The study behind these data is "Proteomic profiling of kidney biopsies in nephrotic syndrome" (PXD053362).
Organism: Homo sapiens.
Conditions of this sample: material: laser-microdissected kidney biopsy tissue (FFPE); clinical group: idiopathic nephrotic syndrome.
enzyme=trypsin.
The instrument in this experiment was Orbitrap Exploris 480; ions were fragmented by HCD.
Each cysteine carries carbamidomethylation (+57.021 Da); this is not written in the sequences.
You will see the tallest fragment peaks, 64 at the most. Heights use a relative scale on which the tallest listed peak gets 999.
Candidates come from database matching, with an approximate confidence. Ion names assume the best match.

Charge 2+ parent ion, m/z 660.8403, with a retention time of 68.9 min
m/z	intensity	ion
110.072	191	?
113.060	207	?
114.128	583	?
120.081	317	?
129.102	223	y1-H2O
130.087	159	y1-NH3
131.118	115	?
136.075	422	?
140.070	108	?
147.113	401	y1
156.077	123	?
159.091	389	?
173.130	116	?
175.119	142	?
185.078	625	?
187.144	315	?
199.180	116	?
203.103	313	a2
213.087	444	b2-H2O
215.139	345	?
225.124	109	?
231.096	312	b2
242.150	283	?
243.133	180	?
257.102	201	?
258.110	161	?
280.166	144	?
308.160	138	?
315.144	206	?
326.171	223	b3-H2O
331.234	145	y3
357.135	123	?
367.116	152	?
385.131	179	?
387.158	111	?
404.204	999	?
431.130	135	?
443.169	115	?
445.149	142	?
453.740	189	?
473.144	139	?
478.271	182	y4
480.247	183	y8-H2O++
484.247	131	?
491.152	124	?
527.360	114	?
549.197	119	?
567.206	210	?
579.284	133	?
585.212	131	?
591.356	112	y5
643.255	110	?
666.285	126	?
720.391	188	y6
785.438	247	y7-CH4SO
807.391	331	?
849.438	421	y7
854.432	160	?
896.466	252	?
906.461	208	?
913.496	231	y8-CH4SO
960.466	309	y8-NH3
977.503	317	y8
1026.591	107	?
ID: ETLQEELM[Oxidation]ALK (99%)
Mods: oxidation on M8
Precursor error: +1.3 ppm
Explained intensity: 30%
Backbone bonds with an ion: 8 of 10
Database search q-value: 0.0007
From protein: Keratin, type I cytoskeletal 9 (KRT9, P35527)
Protein positions: 279-289
Observed mass: 1319.666 Da
Specificity: one end was not made by the enzyme
Order not shown by the fragments: E1-T2, A9-L10